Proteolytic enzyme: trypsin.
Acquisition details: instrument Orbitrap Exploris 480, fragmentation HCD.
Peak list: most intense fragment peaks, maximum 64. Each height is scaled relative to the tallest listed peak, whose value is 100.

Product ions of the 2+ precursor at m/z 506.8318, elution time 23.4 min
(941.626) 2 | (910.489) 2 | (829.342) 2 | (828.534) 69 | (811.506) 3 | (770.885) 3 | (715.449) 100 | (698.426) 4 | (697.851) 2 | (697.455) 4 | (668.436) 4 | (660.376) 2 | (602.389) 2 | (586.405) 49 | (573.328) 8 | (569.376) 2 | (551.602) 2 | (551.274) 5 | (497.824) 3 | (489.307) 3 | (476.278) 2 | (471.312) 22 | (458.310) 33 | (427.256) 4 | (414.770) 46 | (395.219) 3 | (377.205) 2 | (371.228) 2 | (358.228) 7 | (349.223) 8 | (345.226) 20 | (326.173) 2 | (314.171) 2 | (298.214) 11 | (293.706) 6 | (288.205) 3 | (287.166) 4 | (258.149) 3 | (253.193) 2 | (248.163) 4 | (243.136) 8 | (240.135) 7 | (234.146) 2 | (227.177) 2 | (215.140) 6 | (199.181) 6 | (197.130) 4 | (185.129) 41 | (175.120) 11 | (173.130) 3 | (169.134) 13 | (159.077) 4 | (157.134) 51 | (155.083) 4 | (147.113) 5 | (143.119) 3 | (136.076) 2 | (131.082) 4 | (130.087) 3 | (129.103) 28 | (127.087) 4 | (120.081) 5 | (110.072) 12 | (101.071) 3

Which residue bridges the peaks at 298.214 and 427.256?
The spacing of 129.042 matches glutamate (E), whose residue mass is 129.043.

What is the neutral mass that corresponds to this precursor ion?
1011.649 Da, from (m/z − 1.00728) × 2.

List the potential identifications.
ALIEKLGLR
Est. probability: 0.99

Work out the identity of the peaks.
715.45: y6 | 828.53: y7 | 157.13: a2 | 586.41: y5 | 414.77: y7 2+ | 185.13: b2 | 458.31: y4 | 471.31: y8 2+ | 345.23: y3 | 175.12: y1 | 298.21: b3 | 243.14: IE internal | 349.22: y6-H2O 2+ | 358.23: y6 2+ | 293.71: y5 2+ | 199.18: LI-CO internal | 215.14: IE-CO internal | 698.43: y6-NH3 | 427.26: b4 | 668.44: b6 | 497.82: p-H2O 2+ | 811.51: y7-NH3 | 288.21: y2 | 941.63: y8 | 227.18: LI internal | 371.23: IEK internal | 569.38: y5-NH3

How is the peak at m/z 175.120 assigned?
Identity of m/z 175.120: y1 - the last residue (R), charge 1+.

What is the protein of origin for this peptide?
Small ribosomal subunit protein uS15 (rpsO, A0A6N7IQZ4, Desulfofundulus thermobenzoicus), residues 80 to 88 (other genes whose proteins hold it: 1).

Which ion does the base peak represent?
It is y6 at m/z 715.449: the last 6 residues (EKLGLR), charge 1+.